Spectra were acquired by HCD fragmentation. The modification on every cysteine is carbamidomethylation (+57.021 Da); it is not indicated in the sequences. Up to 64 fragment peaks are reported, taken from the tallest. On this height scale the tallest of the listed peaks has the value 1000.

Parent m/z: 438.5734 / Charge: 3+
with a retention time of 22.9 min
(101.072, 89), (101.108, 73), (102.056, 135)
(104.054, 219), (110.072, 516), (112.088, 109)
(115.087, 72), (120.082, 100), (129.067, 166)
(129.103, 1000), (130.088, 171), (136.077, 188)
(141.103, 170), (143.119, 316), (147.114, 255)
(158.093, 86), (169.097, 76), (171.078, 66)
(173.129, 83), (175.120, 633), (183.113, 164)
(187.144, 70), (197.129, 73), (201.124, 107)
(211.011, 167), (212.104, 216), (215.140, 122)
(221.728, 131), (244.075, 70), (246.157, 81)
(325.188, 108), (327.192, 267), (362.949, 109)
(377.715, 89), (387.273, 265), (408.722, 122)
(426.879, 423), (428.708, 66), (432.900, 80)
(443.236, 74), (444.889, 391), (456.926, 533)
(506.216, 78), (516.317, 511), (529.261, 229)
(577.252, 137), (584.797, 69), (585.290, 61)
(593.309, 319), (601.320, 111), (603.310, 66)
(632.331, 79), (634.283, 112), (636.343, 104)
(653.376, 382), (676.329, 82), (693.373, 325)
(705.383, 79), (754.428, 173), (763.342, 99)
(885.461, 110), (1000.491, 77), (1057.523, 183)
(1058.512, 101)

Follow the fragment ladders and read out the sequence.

Precursor (3+) at m/z 438.5734: neutral mass 1312.698 Da.

y series (read from the C-terminus; start 19.018, water plus a proton):
y1 175.120: +156.102 = R
y3 387.273: +212.153 = a gap that may be L/I + V (this step gives no order)
y4 516.317: +129.044 = E
y5 653.376: +137.059 = H
y6 754.428: +101.052 = T
y7 885.461: +131.033 = M
y8 1000.491: +115.030 = D
y9 1057.523: +57.032 = G
Beyond the last y ion, up to the whole peptide (MH+): 256.18 = possibly K + K

Combined: [256.18 Da]GDMTHE[212.153 Da]R. These steps give only the mass of each gap.

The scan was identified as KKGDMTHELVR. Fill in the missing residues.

Gap 256.18 -> KK (256.190)
Gap 212.153 -> LV (212.152)
Whole peptide: calculated 1312.692 Da, measured 1312.698.

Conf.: 99%
Assignments: 101.108 a1, 102.056 immonium E, 104.054 immonium M, 110.072 immonium H, 112.088 immonium R-17, 129.103 b2(2+), 158.093 y1-17, 175.120 y1, 327.192 y5(2+), 377.715 y6(2+), 387.273 y3, 432.900 prec-17(3+), 443.236 y7(2+), 516.317 y4, 529.261 y9(2+), 584.797 y10-17(2+), 593.309 y10(2+), 636.343 y5-17, 653.376 y5, 754.428 y6, 885.461 y7, 1000.491 y8, 1057.523 y9